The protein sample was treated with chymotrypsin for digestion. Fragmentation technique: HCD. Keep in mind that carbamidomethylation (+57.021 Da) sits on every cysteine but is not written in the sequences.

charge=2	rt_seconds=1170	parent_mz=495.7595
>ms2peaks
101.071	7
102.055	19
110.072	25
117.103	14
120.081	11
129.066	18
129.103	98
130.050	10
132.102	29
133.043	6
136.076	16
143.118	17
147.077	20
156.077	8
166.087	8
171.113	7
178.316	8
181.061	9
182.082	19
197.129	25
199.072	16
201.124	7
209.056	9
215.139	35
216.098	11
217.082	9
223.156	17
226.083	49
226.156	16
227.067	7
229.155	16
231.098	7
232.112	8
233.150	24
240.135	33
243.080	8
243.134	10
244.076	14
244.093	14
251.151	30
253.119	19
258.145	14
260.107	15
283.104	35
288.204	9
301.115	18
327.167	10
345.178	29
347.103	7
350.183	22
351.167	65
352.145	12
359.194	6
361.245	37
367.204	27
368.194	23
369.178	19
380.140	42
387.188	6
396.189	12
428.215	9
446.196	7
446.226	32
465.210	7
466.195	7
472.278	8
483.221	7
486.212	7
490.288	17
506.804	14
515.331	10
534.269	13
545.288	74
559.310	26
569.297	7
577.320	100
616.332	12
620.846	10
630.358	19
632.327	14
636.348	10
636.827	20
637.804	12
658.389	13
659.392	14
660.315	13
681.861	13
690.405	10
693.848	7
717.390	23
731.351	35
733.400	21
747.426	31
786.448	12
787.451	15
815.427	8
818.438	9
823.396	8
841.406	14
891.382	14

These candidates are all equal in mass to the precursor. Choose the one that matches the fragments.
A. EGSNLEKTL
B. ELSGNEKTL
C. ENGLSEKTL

Best fit: C
Totals of matched b and y ions: 4 for A, 6 for B and 9 for C.

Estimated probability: 0.99
Matched peaks: 102.055 a1; 132.102 y1; 215.139 y2-H2O; 216.098 a2; 226.083 b2-H2O; 227.067 b2-NH3; 233.150 y2; 240.135 int. GLS-H2O; 244.093 b2; 258.145 int. GLS; 283.104 b3-H2O; 301.115 b3; 327.167 int. SEK-H2O; 345.178 int. SEK; 359.194 int. EKT; 361.245 y3; 387.188 int. GLSE; 396.189 b4-H2O; 446.226 int. SEKT; 472.278 y4-H2O; 483.221 b5-H2O; 490.288 y4; 559.310 y5-H2O; 577.320 y5; 690.405 y6; 747.426 y7; 841.406 b8-H2O